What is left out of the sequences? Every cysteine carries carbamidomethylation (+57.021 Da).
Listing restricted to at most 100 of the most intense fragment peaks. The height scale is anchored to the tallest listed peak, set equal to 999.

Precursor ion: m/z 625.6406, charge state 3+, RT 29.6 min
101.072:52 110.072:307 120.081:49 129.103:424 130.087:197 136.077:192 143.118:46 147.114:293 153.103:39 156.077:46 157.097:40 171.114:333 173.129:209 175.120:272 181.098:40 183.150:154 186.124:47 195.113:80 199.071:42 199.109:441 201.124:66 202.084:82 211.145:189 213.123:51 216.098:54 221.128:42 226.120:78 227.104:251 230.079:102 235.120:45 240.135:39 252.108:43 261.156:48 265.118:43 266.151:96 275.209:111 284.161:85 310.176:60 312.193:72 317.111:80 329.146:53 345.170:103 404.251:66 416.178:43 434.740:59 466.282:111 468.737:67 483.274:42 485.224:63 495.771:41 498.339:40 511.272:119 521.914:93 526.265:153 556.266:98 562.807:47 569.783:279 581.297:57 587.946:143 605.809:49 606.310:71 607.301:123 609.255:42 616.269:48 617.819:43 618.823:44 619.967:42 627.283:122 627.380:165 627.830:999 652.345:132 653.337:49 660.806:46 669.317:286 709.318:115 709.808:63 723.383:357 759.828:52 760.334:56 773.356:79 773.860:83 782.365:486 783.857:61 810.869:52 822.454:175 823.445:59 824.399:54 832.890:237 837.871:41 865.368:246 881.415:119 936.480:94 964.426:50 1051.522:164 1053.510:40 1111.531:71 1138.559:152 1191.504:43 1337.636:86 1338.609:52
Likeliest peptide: LPTPEPEPEKESDEKK with a sodium ion in place of a proton (+21.982 Da) (unlocalised) [probable, 90%]
Protein match: NADH dehydrogenase [ubiquinone] iron-sulfur protein 3, mitochondrial (ALI1, A0A1D8PJ73)
Taxon: Candida albicans
Fragment matches:
147.114  y1
275.209  y2
404.251  y3
606.310  y5
1111.531  y9
556.266  y9 2+
1337.636  y11
669.317  y11 2+
782.365  y13 2+
521.914  y13 3+
832.890  y14 2+
881.415  y15 2+
587.946  y15 3+
211.145  b2
312.193  b3
129.103  y1-H2O
130.087  y1-NH3
660.806  y11-NH3 2+
773.356  y13-H2O 2+
183.150  a2
619.967  prec-NH3 3+
773.860  y13-H2O 2+ 13C

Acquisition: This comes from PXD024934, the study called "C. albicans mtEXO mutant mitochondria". Taxon: Candida albicans. Protein digestion was performed with trypsin. Acquisition details: instrument LTQ Orbitrap Elite, fragmentation HCD.